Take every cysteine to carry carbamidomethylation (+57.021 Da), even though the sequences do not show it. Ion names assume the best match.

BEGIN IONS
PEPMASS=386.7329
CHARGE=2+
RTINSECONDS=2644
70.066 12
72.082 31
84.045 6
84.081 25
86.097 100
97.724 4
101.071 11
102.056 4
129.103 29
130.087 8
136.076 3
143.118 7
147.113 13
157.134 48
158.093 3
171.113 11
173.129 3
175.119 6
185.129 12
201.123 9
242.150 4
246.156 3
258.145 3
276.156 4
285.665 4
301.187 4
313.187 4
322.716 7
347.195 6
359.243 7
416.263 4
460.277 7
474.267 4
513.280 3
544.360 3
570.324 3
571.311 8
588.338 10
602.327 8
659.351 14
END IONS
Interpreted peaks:
86.097	imm. L/I
157.134	a2
129.103	y1-H2O
84.081	imm. K-NH3
147.113	y1
185.129	b2
101.071	imm. Q
588.338	y5
571.311	y5-NH3
130.087	y1-NH3
460.277	y4
347.195	y3
84.045	imm. E-H2O
285.665	y5-H2O^2+
276.156	y2
242.150	LQ internal
102.056	imm. E
313.187	b3
570.324	y5-H2O
258.145	y2-H2O
Assignment: ALQLAEK
How sure: 0.99
Mods: none
Formula: C34H61N9O11
Precursor error: +2.8 ppm
Explained intensity: 68%
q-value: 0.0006
Probable co-eluting peptide: LGGADIAR, charge 2, m/z 386.72; its peaks: b2 171.113, y1 175.119, y2 246.156, y3 359.243, y4 474.267, y6 602.327, y7 659.351

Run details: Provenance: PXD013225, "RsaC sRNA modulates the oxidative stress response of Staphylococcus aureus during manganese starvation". Source species: Staphylococcus aureus. Sample conditions: material: cytoplasmic proteins; method: label-free nanoLC-MS/MS. Proteins were subjected to digestion with trypsin.